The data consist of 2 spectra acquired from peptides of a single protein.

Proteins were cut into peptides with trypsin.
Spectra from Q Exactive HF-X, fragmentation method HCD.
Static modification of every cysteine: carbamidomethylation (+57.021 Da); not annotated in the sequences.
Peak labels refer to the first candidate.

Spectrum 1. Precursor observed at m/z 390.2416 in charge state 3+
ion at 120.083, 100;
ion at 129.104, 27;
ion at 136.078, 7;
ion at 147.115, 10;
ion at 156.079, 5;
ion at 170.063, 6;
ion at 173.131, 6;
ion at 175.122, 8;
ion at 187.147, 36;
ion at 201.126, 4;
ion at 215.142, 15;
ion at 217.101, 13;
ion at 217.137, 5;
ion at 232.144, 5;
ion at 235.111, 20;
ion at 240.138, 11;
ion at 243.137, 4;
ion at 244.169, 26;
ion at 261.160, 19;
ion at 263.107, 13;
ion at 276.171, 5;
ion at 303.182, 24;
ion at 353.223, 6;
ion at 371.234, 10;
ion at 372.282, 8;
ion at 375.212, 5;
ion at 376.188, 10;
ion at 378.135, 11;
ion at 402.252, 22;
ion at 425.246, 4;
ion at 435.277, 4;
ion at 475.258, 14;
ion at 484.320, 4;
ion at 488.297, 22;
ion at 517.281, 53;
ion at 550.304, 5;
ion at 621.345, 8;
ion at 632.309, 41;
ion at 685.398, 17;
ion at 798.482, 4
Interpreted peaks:
  147.115 y1
  261.160 y2
  376.188 y3
  475.258 y4
  685.398 y6
  798.482 y7
  243.137 b2
  371.234 b3
  484.320 b4
  129.104 y1-18
  353.223 b3-18
  215.142 a2
Candidate: IEKLPLVDNK
Match confidence: very high

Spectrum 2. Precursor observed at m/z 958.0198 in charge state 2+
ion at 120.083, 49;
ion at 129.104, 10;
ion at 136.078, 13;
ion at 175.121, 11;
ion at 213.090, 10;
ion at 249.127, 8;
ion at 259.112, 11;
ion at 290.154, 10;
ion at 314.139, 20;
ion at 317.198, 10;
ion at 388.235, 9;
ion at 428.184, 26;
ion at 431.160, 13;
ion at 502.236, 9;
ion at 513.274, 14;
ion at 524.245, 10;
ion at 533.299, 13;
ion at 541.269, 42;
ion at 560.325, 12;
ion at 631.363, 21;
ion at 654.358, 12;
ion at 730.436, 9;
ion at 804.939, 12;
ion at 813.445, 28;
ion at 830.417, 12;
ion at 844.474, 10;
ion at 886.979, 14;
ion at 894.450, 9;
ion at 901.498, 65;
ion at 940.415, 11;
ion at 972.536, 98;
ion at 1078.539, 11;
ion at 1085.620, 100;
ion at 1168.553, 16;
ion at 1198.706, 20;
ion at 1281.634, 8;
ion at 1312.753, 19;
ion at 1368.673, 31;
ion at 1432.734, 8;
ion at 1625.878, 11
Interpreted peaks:
  175.121 y1
  317.198 y3
  388.235 y4
  560.325 y6
  631.363 y7
  730.436 y8
  844.474 y9
  901.498 y10
  972.536 y11
  1085.620 y12
  1198.706 y13
  1312.753 y14
  1625.878 y17
  813.445 y17^2
  886.979 y18^2
  290.154 b3
  502.236 b5
  830.417 b8
  804.939 y17-17^2
  213.090 int. PD
  314.139 int. PDT
  428.184 int. PDTN
  541.269 int. PDTNI
  654.358 int. PDTNII
  120.083 immonium F
Candidate: AAFPDTNIIAGNVATAAAAR
Match confidence: very high
Probably mixed in: EFDGVSLDEYEVGSEIK/2 at m/z 958.46, with y5 533.299, y10 1168.553, y11 1281.634, y12 1368.673

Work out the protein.
Inosine-5'-monophosphate dehydrogenase (guaB, A0A1D2KFH5, Brochothrix thermosphacta).

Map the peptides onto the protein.
IEKLPLVDNK (183-192), AAFPDTNIIAGNVATAAAAR (269-288).

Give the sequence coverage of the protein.
30 out of 491 residues (6%).